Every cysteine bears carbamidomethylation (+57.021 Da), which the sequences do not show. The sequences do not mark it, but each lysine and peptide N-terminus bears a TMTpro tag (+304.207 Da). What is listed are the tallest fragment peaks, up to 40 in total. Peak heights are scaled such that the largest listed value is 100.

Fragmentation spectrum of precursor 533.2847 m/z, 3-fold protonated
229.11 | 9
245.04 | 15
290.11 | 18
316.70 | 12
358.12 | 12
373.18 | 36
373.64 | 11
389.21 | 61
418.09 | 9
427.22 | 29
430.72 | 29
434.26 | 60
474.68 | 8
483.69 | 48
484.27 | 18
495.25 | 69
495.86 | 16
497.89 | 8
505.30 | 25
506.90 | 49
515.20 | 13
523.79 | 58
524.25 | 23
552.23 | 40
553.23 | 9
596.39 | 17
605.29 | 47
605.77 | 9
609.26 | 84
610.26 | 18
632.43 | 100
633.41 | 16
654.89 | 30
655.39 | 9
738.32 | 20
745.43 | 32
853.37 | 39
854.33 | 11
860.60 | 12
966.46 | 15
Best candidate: EVVLDEGYVDR (almost certain)
Modified residues: only the fixed ones; Precursor error: +0.2 ppm; Cleavages seen: 8 of 10; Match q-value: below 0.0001; Protein match: Fumarate hydratase class II (fumC, A0A291QF94); Precursor neutral mass: 1596.832 Da; Order not fixed by the main ion series: D10-R11
Fragment ions:
- b3, 632.43
- y5, 609.26
- b6++, 495.25
- y3, 389.21
- b1, 434.26
- b7++, 523.79
- y8++, 483.69
- b8++, 605.29
- y4, 552.23
- y7, 853.37
- b4, 745.43
- b9++, 654.89
- b5++, 430.72
- y7++, 427.22
- a2, 505.30
- y6, 738.32
- y2, 290.11
- y5 isotope, 610.26
- b8-H2O++, 596.39
- b3 isotope, 633.41
- y8, 966.46
- b5, 860.60
- b3++, 316.70
- y7 isotope, 854.33
- y4 isotope, 553.23
- y8-H2O++, 474.68

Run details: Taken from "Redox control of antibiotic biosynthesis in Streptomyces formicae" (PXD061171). The sample material stems from Streptomyces formicae. The sample: material: whole-cell biomass; medium: SFM agar; time: 5 days growth. The digesting enzyme was trypsin. MS2 spectra: CID, acquired on Orbitrap Eclipse. Fragment m/z values are accurate only to about 0.5.